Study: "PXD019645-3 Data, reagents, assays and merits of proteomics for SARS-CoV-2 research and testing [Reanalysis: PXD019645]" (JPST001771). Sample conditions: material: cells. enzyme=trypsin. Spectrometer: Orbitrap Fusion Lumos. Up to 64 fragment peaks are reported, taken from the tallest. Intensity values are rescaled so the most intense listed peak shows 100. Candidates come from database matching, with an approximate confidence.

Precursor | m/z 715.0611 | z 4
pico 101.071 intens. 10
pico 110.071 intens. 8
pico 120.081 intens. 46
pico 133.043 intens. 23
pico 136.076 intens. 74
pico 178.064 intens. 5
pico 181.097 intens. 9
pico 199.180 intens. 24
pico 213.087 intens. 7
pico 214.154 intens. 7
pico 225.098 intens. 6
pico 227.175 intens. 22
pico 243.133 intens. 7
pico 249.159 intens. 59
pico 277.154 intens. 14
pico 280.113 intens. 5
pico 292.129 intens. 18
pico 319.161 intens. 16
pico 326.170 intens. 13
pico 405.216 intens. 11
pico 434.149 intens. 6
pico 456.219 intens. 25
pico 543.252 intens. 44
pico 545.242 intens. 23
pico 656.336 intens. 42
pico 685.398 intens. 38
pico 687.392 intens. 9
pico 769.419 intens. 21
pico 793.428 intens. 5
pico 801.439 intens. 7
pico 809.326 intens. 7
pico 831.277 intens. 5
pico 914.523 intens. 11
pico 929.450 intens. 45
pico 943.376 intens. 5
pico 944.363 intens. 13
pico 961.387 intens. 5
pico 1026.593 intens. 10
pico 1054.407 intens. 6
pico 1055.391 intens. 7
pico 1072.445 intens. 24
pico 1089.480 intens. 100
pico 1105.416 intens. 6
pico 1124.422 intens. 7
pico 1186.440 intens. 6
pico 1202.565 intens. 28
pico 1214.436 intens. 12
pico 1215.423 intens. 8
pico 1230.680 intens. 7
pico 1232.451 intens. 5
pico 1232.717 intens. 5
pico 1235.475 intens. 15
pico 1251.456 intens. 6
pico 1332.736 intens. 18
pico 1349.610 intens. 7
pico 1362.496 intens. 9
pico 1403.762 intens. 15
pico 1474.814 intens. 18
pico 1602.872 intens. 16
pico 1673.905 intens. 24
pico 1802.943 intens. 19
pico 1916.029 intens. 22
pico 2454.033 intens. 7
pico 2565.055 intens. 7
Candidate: IYQLMDHSNMDC[+57.0215]FIC[+57.0215]C[+57.0215]ILSHGDK
ID confidence: 0.99
Calculated mass: 2856.2162 Da | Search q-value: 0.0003 | Neutral mass: 2856.215 Da
Fragment assignments: 101.071 is imm Q, 110.071 is imm H, 120.081 is imm F, 133.043 is imm C(cam), 136.076 is imm Y, 199.180 is internal IL-CO, 225.098 is internal HS, 227.175 is internal IL, 249.159 is a2, 277.154 is b2, 292.129 is internal YQ, 319.161 is y3, 405.216 is b3, 434.149 is internal IC[+57.0215]C[+57.0215], 456.219 is y4, 543.252 is y5, 545.242 is y9++, 656.336 is y6, 769.419 is y7, 929.450 is y8, 1072.445 is y9-NH3, 1089.480 is y9, 1202.565 is y10